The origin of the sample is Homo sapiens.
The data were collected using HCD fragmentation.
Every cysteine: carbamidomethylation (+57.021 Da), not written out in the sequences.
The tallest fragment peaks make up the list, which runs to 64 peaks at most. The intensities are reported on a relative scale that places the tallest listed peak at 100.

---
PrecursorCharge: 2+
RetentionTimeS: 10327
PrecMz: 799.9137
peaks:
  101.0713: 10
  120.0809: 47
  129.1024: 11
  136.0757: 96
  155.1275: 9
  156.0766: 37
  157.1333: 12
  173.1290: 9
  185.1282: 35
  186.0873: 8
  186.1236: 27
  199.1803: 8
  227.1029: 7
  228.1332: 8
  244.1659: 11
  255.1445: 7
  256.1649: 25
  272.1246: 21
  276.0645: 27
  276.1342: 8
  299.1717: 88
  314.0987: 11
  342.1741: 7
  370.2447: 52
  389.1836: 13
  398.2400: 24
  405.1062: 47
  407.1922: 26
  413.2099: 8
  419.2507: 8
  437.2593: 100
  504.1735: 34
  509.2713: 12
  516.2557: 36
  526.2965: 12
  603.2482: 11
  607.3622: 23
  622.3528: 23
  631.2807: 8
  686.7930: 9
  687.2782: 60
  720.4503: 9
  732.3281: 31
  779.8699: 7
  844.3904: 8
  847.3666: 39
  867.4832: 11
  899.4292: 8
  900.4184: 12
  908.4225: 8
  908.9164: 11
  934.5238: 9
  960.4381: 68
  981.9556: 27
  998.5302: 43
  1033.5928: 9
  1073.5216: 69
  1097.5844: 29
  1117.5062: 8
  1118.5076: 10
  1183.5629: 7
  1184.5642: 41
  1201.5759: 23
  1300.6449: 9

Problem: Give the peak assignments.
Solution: 156.0766 = y1, 255.1445 = y2, 516.2557 = y5, 631.2807 = y6, 732.3281 = y7, 847.3666 = y8, 960.4381 = y9, 1073.5216 = y10, 1201.5759 = y11, 1300.6449 = y12, 185.1282 = b2, 299.1717 = b3, 398.2400 = b4, 526.2965 = b5, 867.4832 = b8, 1183.5629 = y11-H2O, 1184.5642 = y11-NH3, 509.2713 = b5-NH3, 622.3528 = b6-NH3, 157.1333 = a2, 370.2447 = a4, 186.0873 = int(AN), 228.1332 = int(VQ), 342.1741 = int(NVQ), 413.2099 = int(ANVQ), 101.0713 = Q immonium, 120.0809 = F immonium

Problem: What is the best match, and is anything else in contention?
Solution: LANVQLLDTDGGFVH
Confidence: near certain, 99%
Runners-up: -

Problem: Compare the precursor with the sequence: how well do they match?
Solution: Calc. m/z 799.9123, error +1.8 ppm.